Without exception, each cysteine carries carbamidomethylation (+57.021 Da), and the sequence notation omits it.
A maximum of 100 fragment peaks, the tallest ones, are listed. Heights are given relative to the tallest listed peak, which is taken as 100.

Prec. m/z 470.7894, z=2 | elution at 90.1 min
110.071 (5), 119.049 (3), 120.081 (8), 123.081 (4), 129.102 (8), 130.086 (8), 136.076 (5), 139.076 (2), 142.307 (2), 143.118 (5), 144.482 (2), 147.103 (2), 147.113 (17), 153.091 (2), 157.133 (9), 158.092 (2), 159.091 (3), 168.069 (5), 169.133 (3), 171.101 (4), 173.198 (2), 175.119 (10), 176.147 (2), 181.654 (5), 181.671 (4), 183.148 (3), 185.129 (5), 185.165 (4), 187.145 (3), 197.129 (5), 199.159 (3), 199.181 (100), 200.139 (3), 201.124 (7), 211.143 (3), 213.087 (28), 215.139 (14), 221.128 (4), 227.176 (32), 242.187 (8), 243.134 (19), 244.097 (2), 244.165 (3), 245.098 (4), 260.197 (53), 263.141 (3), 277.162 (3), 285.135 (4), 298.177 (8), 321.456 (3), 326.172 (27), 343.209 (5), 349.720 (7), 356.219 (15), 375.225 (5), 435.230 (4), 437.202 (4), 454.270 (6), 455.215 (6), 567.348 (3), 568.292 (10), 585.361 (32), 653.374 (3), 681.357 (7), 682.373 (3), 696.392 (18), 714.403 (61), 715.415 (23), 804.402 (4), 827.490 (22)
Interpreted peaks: 147.113 -> y1 +K, 260.197 -> y2 +I, 375.225 -> y3 +D, 585.361 -> y5 +LP, 714.403 -> y6 +E, 827.490 -> y7 +L, 227.176 -> b2 +LL, 356.219 -> b3 +E, 129.102 -> y1-H2O, 130.086 -> y1-NH3, 242.187 -> y2-H2O, 454.270 -> y4-H2O, 567.348 -> y5-H2O, 696.392 -> y6-H2O, 199.181 -> a2, 183.148 -> internal LP-CO, 211.143 -> internal LP, 213.087 -> internal PD, 215.139 -> internal LE-CO, 243.134 -> internal LE, 326.172 -> internal LPD, 455.215 -> internal ELPD
Sequence: LLELPDIK - confident, 99%
Mods: none | Monoisotopic mass: 939.5641 Da | Precursor mass error: +0.2 ppm | Bonds covered: 6 of 7 | Protein: Probable biotin sulfoxide reductase BisC (BDS reductase) (BSO reductase) (bisC, O06817) | Residues: 411-418 | Organism: Mycobacterium tuberculosis | Observed mass: 939.564 Da

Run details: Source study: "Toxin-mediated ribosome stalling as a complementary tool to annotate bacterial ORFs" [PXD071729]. In terms of species, the sample is from Mycobacterium tuberculosis H37Rv. Digested with trypsin. These spectra were measured on Orbitrap Eclipse.